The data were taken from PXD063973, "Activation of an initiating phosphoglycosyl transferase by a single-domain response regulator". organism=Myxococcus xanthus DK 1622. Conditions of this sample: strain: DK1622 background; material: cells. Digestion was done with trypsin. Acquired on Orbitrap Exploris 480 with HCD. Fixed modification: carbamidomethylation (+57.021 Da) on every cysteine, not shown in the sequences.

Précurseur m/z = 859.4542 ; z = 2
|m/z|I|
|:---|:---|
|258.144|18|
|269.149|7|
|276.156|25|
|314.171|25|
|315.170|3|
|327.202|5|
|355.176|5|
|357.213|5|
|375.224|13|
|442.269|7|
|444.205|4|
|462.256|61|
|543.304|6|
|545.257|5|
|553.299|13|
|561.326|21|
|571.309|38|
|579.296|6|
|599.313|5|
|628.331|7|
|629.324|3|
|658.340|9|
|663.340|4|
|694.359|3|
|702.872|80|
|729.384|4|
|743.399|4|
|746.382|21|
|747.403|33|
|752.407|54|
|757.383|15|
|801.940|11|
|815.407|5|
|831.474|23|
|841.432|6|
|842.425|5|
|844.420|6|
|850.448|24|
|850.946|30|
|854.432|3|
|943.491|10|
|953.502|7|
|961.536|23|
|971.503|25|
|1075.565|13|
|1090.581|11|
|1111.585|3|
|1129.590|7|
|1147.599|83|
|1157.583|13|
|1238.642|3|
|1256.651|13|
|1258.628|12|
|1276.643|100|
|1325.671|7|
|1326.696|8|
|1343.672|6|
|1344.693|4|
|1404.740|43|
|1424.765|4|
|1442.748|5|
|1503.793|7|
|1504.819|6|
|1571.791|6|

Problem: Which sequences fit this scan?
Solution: DVVKEGETIWVSVEK
Certainty: 99%
Could also be: none

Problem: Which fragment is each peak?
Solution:
  276.156 y2
  375.224 y3
  462.256 y4
  561.326 y5
  747.403 y6
  961.536 y8
  1090.581 y9
  1147.599 y10
  1276.643 y11
  1404.740 y12
  702.872 y12^2
  1503.793 y13
  752.407 y13^2
  801.940 y14^2
  314.171 b3
  442.269 b4
  571.309 b5
  628.331 b6
  971.503 b9
  1157.583 b10
  579.296 b10^2
  1256.651 b11
  1442.748 b13
  1571.791 b14
  258.144 y2-H2O
  357.213 y3-H2O
  1129.590 y10-H2O
  1258.628 y11-H2O
  694.359 y12-NH3^2
  743.399 y13-H2O^2
  553.299 b5-H2O
  953.502 b9-H2O
  1238.642 b11-H2O
  1325.671 b12-H2O
  663.340 b12-H2O^2
  850.448 precursor-H2O^2
  850.946 precursor-NH3^2
  444.205 internal-KEGE

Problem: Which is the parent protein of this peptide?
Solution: Ribosomal protein S1 family protein (MXAN_3559, Q1D6H1), residues 381 to 395.

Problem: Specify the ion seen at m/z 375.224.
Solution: m/z 375.224 is due to y3, that is, the last 3 residues (VEK), charge 1+.

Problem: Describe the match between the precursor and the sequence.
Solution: Referenced to the computed m/z of 859.4540, the error is +0.3 ppm.